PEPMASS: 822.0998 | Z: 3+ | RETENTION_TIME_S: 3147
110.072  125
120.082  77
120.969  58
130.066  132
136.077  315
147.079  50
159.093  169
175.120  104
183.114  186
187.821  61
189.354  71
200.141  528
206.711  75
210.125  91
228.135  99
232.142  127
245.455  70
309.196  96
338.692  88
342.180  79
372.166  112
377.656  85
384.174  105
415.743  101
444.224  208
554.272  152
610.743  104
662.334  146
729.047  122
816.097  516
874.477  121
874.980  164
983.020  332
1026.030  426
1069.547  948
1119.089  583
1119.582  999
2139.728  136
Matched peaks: 175.120: y1 +R, 874.477: y14++, 1026.030: y17++ +SSE, 1069.547: y18++ +S, 1119.089: y19++ +V, 228.135: b2 +QV, 210.125: b2-H2O, 309.196: b3-H2O, 200.141: a2, 816.097: prec-H2O+++, 136.077: immonium Y, 874.980: y14++ M+1, 1119.582: y19++ M+1
Match: QVVSSSEQLQSYQ[+0.9840]AEIIELRR (35%); QVVSSSEQLQ[+0.9840]SYQAEIIELRR (30%); QVVSSSEQ[+0.9840]LQSYQAEIIELRR (25%)
The fragments leave the site open.
Neutral mass: 2463.278 Da

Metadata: The specimen is from Homo sapiens. The digestion used trypsin. Fragmentation used: HCD.